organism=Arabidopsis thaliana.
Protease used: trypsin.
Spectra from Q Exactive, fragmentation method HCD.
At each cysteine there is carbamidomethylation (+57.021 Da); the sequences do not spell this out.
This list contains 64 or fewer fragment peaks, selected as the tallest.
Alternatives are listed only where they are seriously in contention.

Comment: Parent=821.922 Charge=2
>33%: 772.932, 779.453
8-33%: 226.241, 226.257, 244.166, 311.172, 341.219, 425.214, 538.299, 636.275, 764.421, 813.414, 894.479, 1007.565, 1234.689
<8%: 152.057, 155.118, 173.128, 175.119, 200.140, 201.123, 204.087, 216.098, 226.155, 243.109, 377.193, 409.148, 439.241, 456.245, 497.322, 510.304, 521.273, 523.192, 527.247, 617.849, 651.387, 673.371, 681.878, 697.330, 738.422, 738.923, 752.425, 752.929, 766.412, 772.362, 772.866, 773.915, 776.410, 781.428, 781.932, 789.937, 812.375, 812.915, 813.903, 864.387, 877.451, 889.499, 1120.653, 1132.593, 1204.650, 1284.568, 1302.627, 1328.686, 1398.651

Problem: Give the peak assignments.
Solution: 244.166 -> y2, 341.219 -> y3, 497.322 -> y4, 779.453 -> y7, 894.479 -> y8, 1007.565 -> y9, 1120.653 -> y10, 1234.689 -> y11, 617.849 -> y11^2, 681.878 -> y12^2, 738.422 -> y13^2, 409.148 -> b3, 523.192 -> b4, 636.275 -> b5, 864.387 -> b7, 1302.627 -> b11, 226.155 -> y2-18, 877.451 -> y8-17, 673.371 -> y12-17^2, 311.172 -> b3-98, 425.214 -> b4-98, 538.299 -> b5-98, 651.387 -> b6-98, 766.412 -> b7-98, 1204.650 -> b11-98, 772.932 -> precursor-98^2, 812.915 -> precursor-18^2, 813.414 -> precursor-17^2, 243.109 -> internal QN, 439.241 -> internal PNAR, 456.245 -> internal NLID, 738.923 -> y13^2 isotope

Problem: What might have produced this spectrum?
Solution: S[Phospho]LQNLIDPNARPPK
Probability correct: 99%

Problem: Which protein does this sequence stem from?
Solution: Protein KINESIN LIGHT CHAIN-RELATED 1 (KLCR1, O81629), residues 581 to 594.

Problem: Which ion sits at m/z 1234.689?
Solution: Peak m/z 1234.689 -> y11: the last 11 residues (NLIDPNARPPK), charge 1+.